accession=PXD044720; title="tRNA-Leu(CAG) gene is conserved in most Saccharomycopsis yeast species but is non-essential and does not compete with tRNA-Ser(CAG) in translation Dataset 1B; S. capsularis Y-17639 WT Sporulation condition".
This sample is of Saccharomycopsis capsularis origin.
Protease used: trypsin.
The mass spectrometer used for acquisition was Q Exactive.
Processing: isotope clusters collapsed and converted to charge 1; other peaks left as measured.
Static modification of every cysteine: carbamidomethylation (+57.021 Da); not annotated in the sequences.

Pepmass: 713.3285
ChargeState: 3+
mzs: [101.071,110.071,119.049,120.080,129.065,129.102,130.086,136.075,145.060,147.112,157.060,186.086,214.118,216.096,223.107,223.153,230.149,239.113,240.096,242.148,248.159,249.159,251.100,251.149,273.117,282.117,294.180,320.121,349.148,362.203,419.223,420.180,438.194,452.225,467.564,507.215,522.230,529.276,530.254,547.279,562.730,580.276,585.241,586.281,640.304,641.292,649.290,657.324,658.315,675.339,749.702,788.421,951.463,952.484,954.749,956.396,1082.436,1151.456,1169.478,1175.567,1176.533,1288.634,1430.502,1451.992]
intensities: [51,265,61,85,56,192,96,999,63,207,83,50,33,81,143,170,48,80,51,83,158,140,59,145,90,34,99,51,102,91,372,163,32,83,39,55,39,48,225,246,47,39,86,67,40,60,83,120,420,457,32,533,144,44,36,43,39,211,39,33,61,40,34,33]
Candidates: {"VNTHQTSSDGSSYVQQGNTK": "90%"}
Chemical formula: C86H136N28O36
Calculated mass: 2136.9672 Da
Matched intensity: 60%
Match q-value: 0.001
Peak labels: imm(Q) (101.071), imm(H) (110.071), y1-H2O (129.102), y1-NH3 (130.086), imm(Y) (136.075), int GS (145.060), y1 (147.112), int QG (186.086), b2 (214.118), int NT (216.096), int SY-CO (223.107), y2-H2O (230.149), int TH (239.113), y2 (248.159), int SY (251.100), int GNT (273.117), y3 (362.203), y4 (419.223), b4 (452.225), y5-H2O (529.276), y5-NH3 (530.254), y5 (547.279), b5 (580.276), y6-H2O (657.324), y6-NH3 (658.315), y6 (675.339)